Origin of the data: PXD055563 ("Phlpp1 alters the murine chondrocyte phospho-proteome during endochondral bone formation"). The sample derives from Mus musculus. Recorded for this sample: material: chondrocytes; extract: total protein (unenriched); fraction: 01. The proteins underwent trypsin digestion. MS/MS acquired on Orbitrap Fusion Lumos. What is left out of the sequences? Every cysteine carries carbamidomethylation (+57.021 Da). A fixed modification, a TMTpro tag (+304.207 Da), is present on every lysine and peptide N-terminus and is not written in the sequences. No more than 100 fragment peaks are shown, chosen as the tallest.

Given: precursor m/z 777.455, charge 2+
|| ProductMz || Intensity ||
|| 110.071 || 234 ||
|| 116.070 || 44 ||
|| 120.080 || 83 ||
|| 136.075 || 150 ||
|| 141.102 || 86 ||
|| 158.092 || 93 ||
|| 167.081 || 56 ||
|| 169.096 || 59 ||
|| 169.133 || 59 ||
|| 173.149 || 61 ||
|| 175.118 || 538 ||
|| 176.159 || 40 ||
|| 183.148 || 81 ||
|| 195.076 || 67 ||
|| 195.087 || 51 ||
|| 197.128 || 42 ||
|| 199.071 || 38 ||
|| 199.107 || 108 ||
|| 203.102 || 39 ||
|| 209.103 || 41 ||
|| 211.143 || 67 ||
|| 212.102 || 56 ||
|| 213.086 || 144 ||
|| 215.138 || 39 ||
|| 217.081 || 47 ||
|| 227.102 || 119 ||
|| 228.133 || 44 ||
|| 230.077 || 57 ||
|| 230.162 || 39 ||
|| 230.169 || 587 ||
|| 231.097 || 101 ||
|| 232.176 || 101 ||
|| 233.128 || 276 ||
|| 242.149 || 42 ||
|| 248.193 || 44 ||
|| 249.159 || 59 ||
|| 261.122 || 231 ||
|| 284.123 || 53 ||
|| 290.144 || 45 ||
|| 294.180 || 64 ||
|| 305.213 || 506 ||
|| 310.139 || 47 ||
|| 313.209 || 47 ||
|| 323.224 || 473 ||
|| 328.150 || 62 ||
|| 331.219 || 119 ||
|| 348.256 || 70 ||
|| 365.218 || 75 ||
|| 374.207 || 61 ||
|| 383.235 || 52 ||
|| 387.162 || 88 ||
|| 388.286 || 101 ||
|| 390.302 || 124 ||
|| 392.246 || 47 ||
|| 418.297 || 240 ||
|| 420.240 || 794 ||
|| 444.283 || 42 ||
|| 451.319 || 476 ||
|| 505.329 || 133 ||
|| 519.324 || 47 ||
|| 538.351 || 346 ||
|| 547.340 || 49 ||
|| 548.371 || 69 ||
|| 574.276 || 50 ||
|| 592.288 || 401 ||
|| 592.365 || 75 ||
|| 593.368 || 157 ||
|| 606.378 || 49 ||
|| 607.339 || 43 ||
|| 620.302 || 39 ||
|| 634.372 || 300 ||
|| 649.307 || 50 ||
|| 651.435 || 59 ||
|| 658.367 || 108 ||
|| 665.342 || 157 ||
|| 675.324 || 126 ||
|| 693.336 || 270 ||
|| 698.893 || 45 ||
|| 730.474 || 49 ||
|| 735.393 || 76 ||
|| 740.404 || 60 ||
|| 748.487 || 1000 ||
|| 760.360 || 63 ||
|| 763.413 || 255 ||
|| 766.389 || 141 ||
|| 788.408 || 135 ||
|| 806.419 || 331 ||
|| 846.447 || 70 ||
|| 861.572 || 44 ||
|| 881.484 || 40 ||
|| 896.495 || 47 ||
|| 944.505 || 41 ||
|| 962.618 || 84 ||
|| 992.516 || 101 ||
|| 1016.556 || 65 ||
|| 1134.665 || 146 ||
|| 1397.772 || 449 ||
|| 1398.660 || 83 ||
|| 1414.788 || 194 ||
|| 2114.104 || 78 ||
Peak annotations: {"y1": 451.319, "y2": 538.351, "y3": 651.435, "y4": 748.487, "y5": 861.572, "y6": 962.618, "y8": 1134.665, "b1": 420.240, "b3": 592.288, "b4": 693.336, "b5": 806.419, "b7": 1016.556, "y4-H2O": 730.474, "b3-H2O": 574.276, "b4-H2O": 675.324, "b5-H2O": 788.408, "a1": 392.246, "a4": 665.342, "whole tag": 305.213}
Best hit: N[Deamidated]GDTLPLSK (confident)
Modifications: deamidation on N1; Theoretical neutral mass: 1552.8958 Da; Share of listed intensity explained: 37%; Bond coverage: 7 of 8; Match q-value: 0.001; Source protein: U3 small nucleolar RNA-associated protein 4 homolog (Utp4, Q8R2N2); Location: 369-377; Protein's organism: Mus musculus; Observed mass: 1552.895 Da